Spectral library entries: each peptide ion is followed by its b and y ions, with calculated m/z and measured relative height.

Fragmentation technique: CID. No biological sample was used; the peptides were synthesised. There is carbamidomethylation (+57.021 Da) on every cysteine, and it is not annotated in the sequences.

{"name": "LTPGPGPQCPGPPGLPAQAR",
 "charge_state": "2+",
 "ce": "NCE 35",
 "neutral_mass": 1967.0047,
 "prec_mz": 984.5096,
 "peaks": [[369.213, 1, "b4"], [374.215, 1, "y3"], [482.272, 1, "y10(2+)"], [523.287, 1, "b6"], [542.305, 4, "y5"], [620.340, 1, "b7"], [655.389, 1, "y6"], [674.843, 1, "y13(2+)"], [712.410, 1, "y7"], [723.370, 1, "y14(2+)"], [748.399, 1, "b8"], [800.407, 7, "y16(2+)"], [809.463, 1, "y8"], [828.917, 1, "y17(2+)"], [877.444, 100, "y18(2+)"], [906.516, 2, "y9"], [908.429, 2, "b9"], [927.968, 1, "y19(2+)"], [963.537, 1, "y10"], [1005.482, 1, "b10"], [1060.590, 5, "y11"], [1062.504, 1, "b11"], [1159.556, 1, "b12"], [1220.620, 1, "y12"], [1256.609, 1, "b13"], [1313.631, 1, "b14"], [1348.679, 1, "y13"], [1426.715, 3, "b15"], [1445.732, 1, "y14"], [1502.753, 1, "y15"], [1594.805, 1, "b17"], [1599.806, 1, "y16"], [1656.828, 1, "y17"], [1722.863, 1, "b18"], [1753.880, 1, "y18"], [1793.900, 1, "b19"]]}

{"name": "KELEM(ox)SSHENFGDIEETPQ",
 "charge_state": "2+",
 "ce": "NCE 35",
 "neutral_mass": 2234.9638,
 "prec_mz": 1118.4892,
 "peaks": [[345.177, 4, "y3"], [371.229, 1, "b3"], [474.219, 1, "y4"], [500.271, 2, "b4"], [544.240, 1, "b9(2+)"], [601.261, 1, "b10(2+)"], [603.262, 2, "y5"], [647.307, 1, "b5"], [674.796, 1, "b11(2+)"], [703.306, 1, "b12(2+)"], [708.307, 1, "y12(2+)"], [716.346, 5, "y6"], [734.339, 2, "b6"], [751.823, 2, "y13(2+)"], [760.820, 4, "b13(2+)"], [795.339, 1, "y14(2+)"], [817.362, 7, "b14(2+)"], [821.371, 3, "b7"], [831.373, 1, "y7"], [868.857, 1, "y15(2+)"], [881.883, 10, "b15(2+)"], [888.395, 3, "y8"], [933.378, 1, "y16(2+)"], [946.404, 25, "b16(2+)"], [958.430, 7, "b8"], [989.920, 3, "y17(2+)"], [996.928, 100, "b17(2+)"], [1035.463, 6, "y9"], [1045.455, 13, "b18(2+)"], [1054.442, 14, "y18(2+)"], [1087.472, 19, "b9"], [1149.506, 3, "y10"], [1201.515, 9, "b10"], [1278.548, 2, "y11"], [1348.584, 15, "b11"], [1405.605, 4, "b12"], [1415.607, 5, "y12"], [1502.639, 4, "y13"], [1520.632, 24, "b13"], [1589.671, 3, "y14"], [1633.716, 18, "b14"], [1736.707, 3, "y15"], [1762.759, 11, "b15"], [1865.749, 1, "y16"], [1891.801, 13, "b16"], [1978.833, 1, "y17"], [1992.849, 34, "b17"]]}

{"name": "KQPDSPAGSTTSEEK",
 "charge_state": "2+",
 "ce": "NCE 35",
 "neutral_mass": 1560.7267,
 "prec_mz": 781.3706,
 "peaks": [[257.161, 4, "b2"], [276.155, 3, "y2"], [391.182, 1, "y7(2+)"], [391.196, 1, "b8(2+)"], [405.198, 1, "y3"], [469.241, 10, "b4"], [485.235, 1, "b10(2+)"], [492.230, 4, "y4"], [503.738, 3, "y10(2+)"], [535.759, 1, "b11(2+)"], [547.254, 3, "y11(2+)"], [556.273, 2, "b5"], [579.275, 4, "b12(2+)"], [593.278, 5, "y5"], [604.768, 1, "y12(2+)"], [643.797, 1, "b13(2+)"], [653.294, 8, "y13(2+)"], [653.325, 8, "b6"], [694.325, 7, "y6"], [708.318, 43, "b14(2+)"], [717.323, 9, "y14(2+)"], [724.362, 4, "b7"], [838.379, 11, "y8"], [868.416, 1, "b9"], [909.416, 4, "y9"], [969.464, 1, "b10"], [1006.469, 20, "y10"], [1070.511, 3, "b11"], [1093.501, 28, "y11"], [1157.543, 2, "b12"], [1208.528, 2, "y12"], [1286.586, 7, "b13"], [1305.580, 100, "y13"], [1415.629, 5, "b14"], [1433.639, 2, "y14"]]}

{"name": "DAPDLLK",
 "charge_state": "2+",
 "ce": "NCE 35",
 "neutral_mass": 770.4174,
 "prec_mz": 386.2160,
 "peaks": [[187.071, 73, "b2"], [260.197, 4, "y2"], [284.124, 1, "b3"], [293.184, 100, "y5(2+)"], [328.703, 3, "y6(2+)"], [373.281, 3, "y3"], [399.151, 1, "b4"], [488.308, 16, "y4"], [512.235, 1, "b5"], [585.361, 56, "y5"], [625.319, 4, "b6"], [656.398, 1, "y6"]]}

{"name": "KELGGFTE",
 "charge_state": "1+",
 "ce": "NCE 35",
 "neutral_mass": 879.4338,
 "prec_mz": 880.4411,
 "peaks": [[249.108, 2, "y2"], [258.145, 3, "b2"], [371.229, 10, "b3"], [396.177, 2, "y3"], [428.250, 7, "b4"], [453.198, 1, "y4"], [485.272, 13, "b5"], [510.219, 5, "y5"], [623.304, 41, "y6"], [632.340, 87, "b6"], [733.388, 100, "b7"], [752.346, 23, "y7"]]}

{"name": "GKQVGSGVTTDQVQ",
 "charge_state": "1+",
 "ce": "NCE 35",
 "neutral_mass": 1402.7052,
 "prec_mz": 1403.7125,
 "peaks": [[413.251, 1, "b4"], [470.272, 1, "b5"], [489.230, 1, "y4"], [557.304, 1, "b6"], [590.278, 1, "y5"], [614.326, 1, "b7"], [691.326, 3, "y6"], [713.394, 14, "b8"], [790.394, 1, "y7"], [814.442, 6, "b9"], [847.416, 3, "y8"], [915.489, 8, "b10"], [934.448, 2, "y9"], [991.469, 13, "y10"], [1030.516, 46, "b11"], [1090.537, 6, "y11"], [1158.575, 21, "b12"], [1218.596, 6, "y12"], [1257.643, 100, "b13"], [1346.691, 1, "y13"]]}

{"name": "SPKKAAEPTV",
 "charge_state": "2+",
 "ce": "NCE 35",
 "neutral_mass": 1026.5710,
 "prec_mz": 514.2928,
 "peaks": [[185.092, 5, "b2"], [219.134, 12, "y2"], [292.182, 1, "b6(2+)"], [313.187, 6, "b3"], [316.187, 67, "y3"], [356.703, 2, "b7(2+)"], [358.203, 1, "y7(2+)"], [405.229, 19, "b8(2+)"], [422.250, 41, "y8(2+)"], [441.282, 4, "b4"], [445.229, 5, "y4"], [455.753, 100, "b9(2+)"], [470.777, 17, "y9(2+)"], [583.356, 18, "b6"], [587.304, 2, "y6"], [712.399, 84, "b7"], [715.398, 14, "y7"], [809.452, 3, "b8"], [843.493, 8, "y8"], [910.499, 1, "b9"], [940.546, 1, "y9"]]}